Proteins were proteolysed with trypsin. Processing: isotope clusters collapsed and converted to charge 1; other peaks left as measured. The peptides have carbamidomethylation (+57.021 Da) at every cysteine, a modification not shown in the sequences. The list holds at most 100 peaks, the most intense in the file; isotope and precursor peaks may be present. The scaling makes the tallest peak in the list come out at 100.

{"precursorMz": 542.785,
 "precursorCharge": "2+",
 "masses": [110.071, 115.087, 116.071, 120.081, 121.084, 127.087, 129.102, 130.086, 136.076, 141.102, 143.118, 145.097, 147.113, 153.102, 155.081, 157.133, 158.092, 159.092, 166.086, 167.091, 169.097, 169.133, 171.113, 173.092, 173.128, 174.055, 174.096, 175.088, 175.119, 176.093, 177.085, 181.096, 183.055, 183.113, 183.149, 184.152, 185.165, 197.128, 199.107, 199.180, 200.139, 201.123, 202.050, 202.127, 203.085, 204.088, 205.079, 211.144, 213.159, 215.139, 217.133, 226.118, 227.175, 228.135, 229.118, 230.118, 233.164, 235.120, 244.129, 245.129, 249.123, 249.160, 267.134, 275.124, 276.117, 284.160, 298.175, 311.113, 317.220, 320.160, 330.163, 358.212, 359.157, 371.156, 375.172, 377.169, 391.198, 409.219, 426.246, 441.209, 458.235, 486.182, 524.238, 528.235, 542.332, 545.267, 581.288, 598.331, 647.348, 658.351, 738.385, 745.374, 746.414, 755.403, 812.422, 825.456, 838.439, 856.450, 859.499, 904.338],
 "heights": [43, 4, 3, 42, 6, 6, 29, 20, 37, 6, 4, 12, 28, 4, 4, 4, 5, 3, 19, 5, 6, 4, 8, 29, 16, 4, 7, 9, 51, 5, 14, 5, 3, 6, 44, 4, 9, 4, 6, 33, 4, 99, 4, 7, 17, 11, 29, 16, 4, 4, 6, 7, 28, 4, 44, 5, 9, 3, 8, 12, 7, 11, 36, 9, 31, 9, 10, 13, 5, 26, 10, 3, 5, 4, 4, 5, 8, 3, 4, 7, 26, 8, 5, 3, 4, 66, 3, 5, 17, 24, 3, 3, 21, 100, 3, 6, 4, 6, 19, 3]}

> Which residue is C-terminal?
Arginine, R.

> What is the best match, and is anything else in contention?
DLTPISPADR
Match probability: 0.99
Lower-ranked matches: none

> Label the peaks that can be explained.
y7 755.403 | a2 201.123 | y5 545.267 | y1 175.119 | b2 229.118 | y4 458.235 | y6 658.351 | b3 330.163 | internal PIS 298.175 | a2 M+1 202.127 | y4-17 441.209 | y8 856.450 | y1-17 158.092 | y8-18 838.439 | internal SPAD 371.156 | internal PISPAD 581.288 | y5-17 528.235